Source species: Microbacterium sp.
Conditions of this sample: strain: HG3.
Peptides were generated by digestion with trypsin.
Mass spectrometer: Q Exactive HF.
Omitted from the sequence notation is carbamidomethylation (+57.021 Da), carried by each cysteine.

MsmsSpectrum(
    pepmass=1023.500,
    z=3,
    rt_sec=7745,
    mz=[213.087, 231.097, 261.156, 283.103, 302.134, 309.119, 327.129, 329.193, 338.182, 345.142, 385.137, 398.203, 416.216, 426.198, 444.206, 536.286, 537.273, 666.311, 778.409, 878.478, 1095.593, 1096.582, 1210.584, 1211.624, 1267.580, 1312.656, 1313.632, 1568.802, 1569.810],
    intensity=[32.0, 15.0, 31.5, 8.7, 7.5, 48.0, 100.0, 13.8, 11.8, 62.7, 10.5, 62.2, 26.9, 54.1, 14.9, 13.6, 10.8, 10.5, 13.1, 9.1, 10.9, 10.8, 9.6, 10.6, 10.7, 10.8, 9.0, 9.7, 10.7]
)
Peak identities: 261.156 (y3 +GGK); 536.286 (y5 +FQ); 778.409 (y7 +LE); 1095.593 (y10 +AFV); 1568.802 (y14); 231.097 (b2 +ET); 345.142 (b3 +N); 444.206 (b4 +V); 213.087 (b2-18); 327.129 (b3-18); 426.198 (b4-18); 416.216 (a4); 1569.810 (y14 M+1)
Sequence: ETNVLDDATVAELEKQ(+0.98)TDAFVLEFQGGK [45%]; or ETNVLDDATVAELEKQTDAFVLEFQGGK with an M+1 precursor [25%]; or ETNVLDDATVAELEKQTDAFVLEFQ(+0.98)GGK [5%]